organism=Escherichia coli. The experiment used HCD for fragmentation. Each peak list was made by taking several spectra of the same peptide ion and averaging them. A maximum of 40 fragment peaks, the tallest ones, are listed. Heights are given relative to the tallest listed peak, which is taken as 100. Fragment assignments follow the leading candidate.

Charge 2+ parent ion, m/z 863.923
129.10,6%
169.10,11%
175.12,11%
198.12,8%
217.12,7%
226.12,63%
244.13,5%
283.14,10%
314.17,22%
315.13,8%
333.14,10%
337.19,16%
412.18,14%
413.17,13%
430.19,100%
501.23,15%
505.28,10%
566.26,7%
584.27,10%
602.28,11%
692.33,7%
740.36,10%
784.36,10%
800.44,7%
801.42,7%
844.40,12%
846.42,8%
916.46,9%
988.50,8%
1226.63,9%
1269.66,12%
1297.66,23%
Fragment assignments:
mz,ion
333.14,y3
430.19,y4
501.23,y5
740.36,y8
169.10,b2
337.19,b4
505.28,b6
916.46,b10
1226.63,b14
1297.66,b15
315.13,y3-H2O
412.18,y4-H2O
413.17,y4-NH3
1269.66,a15
198.12,int PQ-CO
226.12,int PQ
283.14,int PQG
Peptide call: PAPAPAPQADAPAAAPQGE 99%
Modified residues: none | Molecular formula: C75H115N21O26 | Matched intensity: 71% | Cleavages seen: 8 of 18